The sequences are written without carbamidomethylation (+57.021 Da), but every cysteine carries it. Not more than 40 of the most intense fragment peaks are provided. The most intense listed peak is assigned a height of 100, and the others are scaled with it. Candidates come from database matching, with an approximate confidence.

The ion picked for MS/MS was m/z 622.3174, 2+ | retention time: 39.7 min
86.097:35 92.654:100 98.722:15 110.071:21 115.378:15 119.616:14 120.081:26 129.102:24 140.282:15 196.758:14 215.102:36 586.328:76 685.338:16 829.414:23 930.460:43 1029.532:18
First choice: VDVTDQPGLSGR (confidence 0.90)
Modifications: none; Precursor error: -0.1 ppm; Cleavages seen: 4 of 11; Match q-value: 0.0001; Protein: Thioredoxin-related transmembrane protein 1 (TMX1, A0A671WCC4); Location: 100-111; Residues whose order the peaks leave open: V1-D2, D5-Q6, P7-R12
Assignments: 86.097: imm L/I | 215.102: b2 | 586.328: y6 | 829.414: y8 | 930.460: y9 | 1029.532: y10

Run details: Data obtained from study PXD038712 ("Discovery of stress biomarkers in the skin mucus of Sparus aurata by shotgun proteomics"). The sample material stems from Sparus aurata. Sample conditions: material: skin mucus; treatment: hypoxia. Proteolytic enzyme: trypsin. Measurements were performed with Q Exactive as the instrument.